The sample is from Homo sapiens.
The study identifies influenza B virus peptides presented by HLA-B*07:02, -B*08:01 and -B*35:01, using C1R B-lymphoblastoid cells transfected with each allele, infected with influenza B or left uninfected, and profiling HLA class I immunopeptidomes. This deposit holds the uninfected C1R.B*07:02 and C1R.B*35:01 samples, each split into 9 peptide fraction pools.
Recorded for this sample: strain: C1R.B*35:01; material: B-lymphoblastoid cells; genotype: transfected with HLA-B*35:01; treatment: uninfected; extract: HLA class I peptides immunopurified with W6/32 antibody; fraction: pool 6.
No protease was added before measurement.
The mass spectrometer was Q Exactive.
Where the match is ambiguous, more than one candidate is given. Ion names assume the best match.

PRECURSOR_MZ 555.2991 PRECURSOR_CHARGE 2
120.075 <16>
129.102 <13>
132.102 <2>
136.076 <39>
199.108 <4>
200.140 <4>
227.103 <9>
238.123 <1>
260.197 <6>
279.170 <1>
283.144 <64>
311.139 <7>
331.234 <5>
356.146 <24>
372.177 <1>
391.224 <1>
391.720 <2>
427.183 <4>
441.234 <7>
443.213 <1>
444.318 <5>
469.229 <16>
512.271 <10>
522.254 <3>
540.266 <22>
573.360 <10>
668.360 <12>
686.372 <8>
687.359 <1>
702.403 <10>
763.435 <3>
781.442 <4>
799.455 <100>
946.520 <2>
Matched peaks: {"132.102": "y(1) +L", "260.197": "y(2) +K", "331.234": "y(3) +A", "444.318": "y(4) +I", "573.360": "y(5) +E", "702.403": "y(6) +E", "799.455": "y(7) +P", "946.520": "y(8) +F", "311.139": "b(2) +YF", "781.442": "y(7)-H2O", "391.224": "y(7)-H2O++", "391.720": "y(7)-NH3++", "283.144": "a(2)", "199.108": "internal PE-CO", "200.140": "internal AK", "227.103": "internal PE", "356.146": "internal PEE", "372.177": "internal EEI", "443.213": "internal EEIA", "469.229": "internal PEEI", "540.266": "internal PEEIA", "668.360": "internal PEEIAK", "136.076": "imm. Y"}
Proposed sequence: YFPEEIAKL (0.99)
Mods: none; Chemical formula: C54H80N10O15; Error: +2.9 ppm; Bond coverage: 8 of 8; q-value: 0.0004; Measured neutral mass: 1108.584 Da; Order not shown by the fragments: none